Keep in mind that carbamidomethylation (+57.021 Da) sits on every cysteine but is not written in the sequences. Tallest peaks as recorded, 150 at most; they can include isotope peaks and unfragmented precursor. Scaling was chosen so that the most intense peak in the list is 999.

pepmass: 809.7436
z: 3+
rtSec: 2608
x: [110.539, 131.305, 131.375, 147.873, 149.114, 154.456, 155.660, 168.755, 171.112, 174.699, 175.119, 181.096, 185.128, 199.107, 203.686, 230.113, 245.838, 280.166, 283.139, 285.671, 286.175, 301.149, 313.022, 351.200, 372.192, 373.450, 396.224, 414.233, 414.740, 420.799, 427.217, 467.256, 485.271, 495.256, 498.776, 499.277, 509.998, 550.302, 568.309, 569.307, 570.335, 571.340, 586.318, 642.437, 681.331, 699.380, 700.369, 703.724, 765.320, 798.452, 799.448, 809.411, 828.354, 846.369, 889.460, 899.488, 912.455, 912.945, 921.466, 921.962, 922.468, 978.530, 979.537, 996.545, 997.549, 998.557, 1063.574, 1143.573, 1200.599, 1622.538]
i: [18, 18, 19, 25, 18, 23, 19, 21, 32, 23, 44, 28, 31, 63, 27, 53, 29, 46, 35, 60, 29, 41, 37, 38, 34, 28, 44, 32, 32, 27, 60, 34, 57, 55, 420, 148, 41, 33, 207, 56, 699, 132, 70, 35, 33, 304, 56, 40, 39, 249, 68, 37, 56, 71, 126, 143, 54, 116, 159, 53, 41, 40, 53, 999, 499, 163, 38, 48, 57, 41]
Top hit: LATQATPSGLGTEGM(ox)PTVEPGLQR
Conf.: 0.99
Could also be: none
Elemental formula: C102H171N29O37S
Error: -0.9 ppm
Bond coverage: 12 of 23
Protein match: Putative RNA-binding protein 15B (RBM15B, Q8NDT2)
Species: Homo sapiens
Order taken from the database: L1-A2, T3-Q4, P7-E13, P20-Q23
Marked peaks: 175.119 y1 +R | 570.335 y5 | 285.671 y5++ | 699.380 y6 +E | 798.452 y7 +V | 899.488 y8 +T | 996.545 y9 +P | 498.776 y9++ | 1143.573 y10 +M(ox) | 1200.599 y11 +G | 185.128 b2 +LA | 414.233 b4 +TQ | 485.271 b5 +A | 586.318 b6 +T | 978.530 y9-H2O | 912.455 y18-H2O++ | 912.945 y18-NH3++ | 396.224 b4-H2O | 467.256 b5-H2O | 568.309 b6-H2O | 171.112 int. GL | 181.096 int. TP-H2O | 199.107 int. TP | 230.113 int. TQ | 283.139 int. ATQ-H2O | 301.149 int. ATQ | 427.217 int. PTVE | 286.175 y5++ iso1 | 499.277 y9++ iso1 | 571.340 y5 iso1 | 799.448 y7 iso1 | 997.549 y9 iso1 | 998.557 y9 iso2

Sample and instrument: Organism(s): Homo sapiens. The method of fragmentation was HCD.